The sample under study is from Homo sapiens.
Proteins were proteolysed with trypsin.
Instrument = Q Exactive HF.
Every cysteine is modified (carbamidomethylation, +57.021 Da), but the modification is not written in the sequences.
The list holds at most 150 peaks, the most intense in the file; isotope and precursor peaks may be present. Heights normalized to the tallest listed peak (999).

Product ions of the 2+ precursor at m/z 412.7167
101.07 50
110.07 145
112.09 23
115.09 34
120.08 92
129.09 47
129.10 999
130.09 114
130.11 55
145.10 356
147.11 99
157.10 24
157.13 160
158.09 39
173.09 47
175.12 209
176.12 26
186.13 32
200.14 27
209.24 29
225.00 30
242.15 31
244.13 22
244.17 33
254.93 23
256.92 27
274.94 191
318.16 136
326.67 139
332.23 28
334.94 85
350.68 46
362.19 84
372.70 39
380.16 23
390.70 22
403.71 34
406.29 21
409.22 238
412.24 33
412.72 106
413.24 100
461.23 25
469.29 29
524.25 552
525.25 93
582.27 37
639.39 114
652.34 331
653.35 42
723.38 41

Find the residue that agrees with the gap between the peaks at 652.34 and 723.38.
The step is 71.04; alanine (A) has residue mass 71.04 and matches it.

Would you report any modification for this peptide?
None.

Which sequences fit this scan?
TAKDSFR
Probability correct: 0.99

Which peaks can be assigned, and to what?
y1 175.12, y3 409.22, y4 524.25, y5 652.34, y5++ 326.67, y6 723.38, y6++ 362.19, b2 173.09, y1-NH3 158.09, y5-NH3++ 318.16, a2 145.10, prec-H2O++ 403.71, prec++ 412.72, internal AK 200.14, internal KD 244.13, Imm-R-NH3 112.09, Imm-F 120.08, y1 isotope 176.12, y4 isotope 525.25

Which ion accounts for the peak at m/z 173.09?
m/z 173.09 is identified as b2, representing the first 2 residues (TA), charge 1+.